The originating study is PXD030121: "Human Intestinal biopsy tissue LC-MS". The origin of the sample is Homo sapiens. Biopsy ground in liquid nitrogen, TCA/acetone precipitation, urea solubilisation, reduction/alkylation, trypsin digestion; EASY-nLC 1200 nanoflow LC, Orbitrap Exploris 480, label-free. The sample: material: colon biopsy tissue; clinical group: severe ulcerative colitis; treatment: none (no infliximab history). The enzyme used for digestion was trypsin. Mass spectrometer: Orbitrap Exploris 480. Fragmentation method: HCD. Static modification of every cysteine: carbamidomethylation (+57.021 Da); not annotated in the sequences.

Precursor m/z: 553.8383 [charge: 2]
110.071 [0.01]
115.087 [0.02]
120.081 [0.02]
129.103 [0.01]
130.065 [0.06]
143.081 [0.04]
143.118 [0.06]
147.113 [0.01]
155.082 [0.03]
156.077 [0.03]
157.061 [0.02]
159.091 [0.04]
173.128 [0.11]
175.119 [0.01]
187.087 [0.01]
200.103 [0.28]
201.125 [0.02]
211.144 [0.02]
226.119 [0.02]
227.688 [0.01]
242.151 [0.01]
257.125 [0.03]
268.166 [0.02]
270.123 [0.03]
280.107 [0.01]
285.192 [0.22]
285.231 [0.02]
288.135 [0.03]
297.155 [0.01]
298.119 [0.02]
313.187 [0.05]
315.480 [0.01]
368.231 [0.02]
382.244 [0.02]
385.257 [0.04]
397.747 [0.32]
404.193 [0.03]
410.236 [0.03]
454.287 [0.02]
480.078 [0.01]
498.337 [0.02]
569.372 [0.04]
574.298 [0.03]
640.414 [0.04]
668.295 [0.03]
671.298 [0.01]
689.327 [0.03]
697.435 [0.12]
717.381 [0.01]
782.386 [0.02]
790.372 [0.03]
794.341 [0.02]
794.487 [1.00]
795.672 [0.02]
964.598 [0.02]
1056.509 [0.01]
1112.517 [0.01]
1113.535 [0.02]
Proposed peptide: AAGLPGAALPLR
ID confidence: 99%
Modified residues: none
Molecular formula: C50H87N15O13
Monoisotopic mass: 1105.6608 Da
Mass error: +1.1 ppm
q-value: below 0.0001
Source protein: B-cell lymphoma 3 protein (BCL3, P20749)
Observed mass: 1105.662 Da
Annotation: 175.119 y1, 385.257 y3, 498.337 y4, 569.372 y5, 640.414 y6, 697.435 y7, 794.487 y8, 397.747 y8(2+), 454.287 y9(2+), 964.598 y10, 143.081 b2, 200.103 b3, 313.187 b4, 410.236 b5, 368.231 y3-NH3, 115.087 a2, 285.192 a4, 382.244 a5, 155.082 internal-PG, 211.144 internal-LP, 226.119 internal-PGA, 242.151 internal-AGL, 268.166 internal-GLP, 297.155 internal-PGAA